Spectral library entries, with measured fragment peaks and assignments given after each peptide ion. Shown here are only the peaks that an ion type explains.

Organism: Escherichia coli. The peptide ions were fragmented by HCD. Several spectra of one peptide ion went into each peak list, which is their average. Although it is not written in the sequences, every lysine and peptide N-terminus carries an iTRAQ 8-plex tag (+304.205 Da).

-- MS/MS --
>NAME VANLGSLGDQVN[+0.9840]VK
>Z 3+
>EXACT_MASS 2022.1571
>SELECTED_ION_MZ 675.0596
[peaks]
101.072: I = 0.55 = immonium Q; 286.143: I = 0.10 = internal-LGD; 301.116: I = 0.12 = internal-GDQ;
305.211: I = 0.32 = cleaved tag; 315.167: I = 0.07 = internal-GSLG; 404.279: I = 0.49 = b1;
451.317: I = 1.00 = y1; 475.318: I = 0.23 = b2; 550.386: I = 0.39 = y2;
589.361: I = 0.54 = b3; 665.413: I = 0.66 = y3; 702.445: I = 0.22 = b4;
759.466: I = 0.22 = b5; 764.486: I = 0.17 = y4; 828.489: I = 0.32 = b6-H2O;
846.502: I = 0.30 = b6; 959.581: I = 0.09 = b7; 1131.632: I = 0.12 = b9
Probability: 0.99

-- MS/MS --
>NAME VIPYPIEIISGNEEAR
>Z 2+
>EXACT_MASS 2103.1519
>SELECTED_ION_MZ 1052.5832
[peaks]
136.077: I = 0.05 = immonium Y; 175.120: I = 0.08 = y1; 183.151: I = 0.06 = internal-IP-CO;
211.145: I = 0.05 = internal-IP; 233.131: I = 0.03 = internal-PY-CO; 246.158: I = 0.08 = y2;
259.095: I = 0.03 = internal-EE; 261.125: I = 0.04 = internal-PY; 305.212: I = 0.19 = cleaved tag;
340.190: I = 0.07 = internal-PIE; 375.203: I = 0.03 = y3; 376.287: I = 0.13 = a1;
404.281: I = 1.00 = b1; 453.275: I = 0.04 = internal-PIEI; 489.371: I = 0.08 = a2;
517.366: I = 0.38 = b2; 762.343: I = 0.03 = y7; 777.487: I = 0.03 = b4;
875.423: I = 0.02 = y8; 988.506: I = 0.05 = y9; 1327.697: I = 0.12 = y12;
1490.752: I = 0.02 = y13; 1491.765: I = 0.03 = y13 isotope; 1570.759: I = 0.02 = y14-NH3;
1587.816: I = 0.44 = y14; 1588.816: I = 0.48 = y14 isotope; 1700.903: I = 0.11 = y15;
1701.901: I = 0.13 = y15 isotope
Probability: 0.99